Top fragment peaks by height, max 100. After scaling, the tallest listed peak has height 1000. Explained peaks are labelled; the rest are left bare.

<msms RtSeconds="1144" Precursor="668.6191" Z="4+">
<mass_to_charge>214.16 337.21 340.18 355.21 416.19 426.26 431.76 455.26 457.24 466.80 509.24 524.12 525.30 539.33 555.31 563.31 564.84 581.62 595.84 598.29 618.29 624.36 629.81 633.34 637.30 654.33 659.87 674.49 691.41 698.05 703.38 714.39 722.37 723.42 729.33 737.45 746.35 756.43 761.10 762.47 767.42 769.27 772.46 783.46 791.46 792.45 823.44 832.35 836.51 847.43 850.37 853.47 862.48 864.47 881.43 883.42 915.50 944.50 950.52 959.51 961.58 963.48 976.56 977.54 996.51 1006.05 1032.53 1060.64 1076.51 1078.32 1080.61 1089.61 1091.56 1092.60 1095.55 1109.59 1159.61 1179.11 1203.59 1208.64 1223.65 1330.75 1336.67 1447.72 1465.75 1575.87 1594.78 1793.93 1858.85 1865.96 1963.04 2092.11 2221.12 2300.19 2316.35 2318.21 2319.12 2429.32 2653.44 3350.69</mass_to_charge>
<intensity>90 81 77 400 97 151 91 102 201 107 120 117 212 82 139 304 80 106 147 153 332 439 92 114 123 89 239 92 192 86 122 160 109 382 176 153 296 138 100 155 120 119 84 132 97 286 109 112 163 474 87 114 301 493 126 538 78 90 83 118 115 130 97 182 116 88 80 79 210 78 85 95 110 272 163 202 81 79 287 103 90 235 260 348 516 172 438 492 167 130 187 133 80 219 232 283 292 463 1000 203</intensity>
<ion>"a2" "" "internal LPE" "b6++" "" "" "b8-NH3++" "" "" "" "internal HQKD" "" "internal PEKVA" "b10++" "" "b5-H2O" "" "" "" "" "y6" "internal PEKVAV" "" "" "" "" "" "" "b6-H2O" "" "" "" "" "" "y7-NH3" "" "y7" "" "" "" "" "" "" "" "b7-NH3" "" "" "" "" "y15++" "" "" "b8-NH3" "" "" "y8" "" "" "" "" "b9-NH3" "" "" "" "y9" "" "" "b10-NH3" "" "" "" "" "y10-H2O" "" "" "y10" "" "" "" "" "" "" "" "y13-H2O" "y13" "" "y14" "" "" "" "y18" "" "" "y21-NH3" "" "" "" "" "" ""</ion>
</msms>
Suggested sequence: QILPEKVAVVEQDLIIHQKDGALD
Assignment confidence: 0.90
Calculated monoisotopic mass: 2670.4592 Da | Precursor mass error: -4.5 ppm | Matched intensity: 35% | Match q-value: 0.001 | Order not fixed by the main ion series: Q1-K6, V7-V9, Q12-L14, K19-D24

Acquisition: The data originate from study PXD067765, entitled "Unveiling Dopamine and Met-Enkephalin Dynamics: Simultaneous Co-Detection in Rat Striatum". Organism of origin: Rattus norvegicus. Sample conditions: material: striatal slice releasate; extract: C18 microbead capture. Protease: none. Source instrument: timsTOF Pro 2.